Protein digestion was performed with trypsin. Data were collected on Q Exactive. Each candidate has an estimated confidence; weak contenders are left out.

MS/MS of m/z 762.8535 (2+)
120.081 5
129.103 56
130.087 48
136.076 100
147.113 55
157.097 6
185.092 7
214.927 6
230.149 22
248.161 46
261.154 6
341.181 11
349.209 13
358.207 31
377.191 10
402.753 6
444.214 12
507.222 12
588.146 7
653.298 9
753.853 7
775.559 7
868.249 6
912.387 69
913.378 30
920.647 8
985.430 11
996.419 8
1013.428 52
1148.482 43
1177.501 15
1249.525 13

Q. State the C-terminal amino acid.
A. Lysine [K].

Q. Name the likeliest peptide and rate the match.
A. YGRFEGSDTYTTK
Confidence: 99%
Also possible: none close

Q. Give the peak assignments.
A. 120.08: F immonium, 129.10: y1-H2O, 130.09: y1-NH3, 136.08: Y immonium, 147.11: y1, 230.15: y2-H2O, 248.16: y2, 349.21: y3, 377.19: b3, 507.22: b9++, 653.30: b5, 753.85: prec-H2O++, 912.39: b8, 996.42: b9-NH3, 1013.43: b9

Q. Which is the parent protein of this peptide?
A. dTDP-4-amino-4,6-dideoxygalactose transaminase (rffA, A0AAE6ITN6, Treponema phagedenis), residues 332 to 344.

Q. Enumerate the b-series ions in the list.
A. b3, b5, b8 and b9.

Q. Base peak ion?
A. m/z 136.076 is Y immonium: the immonium ion of tyrosine.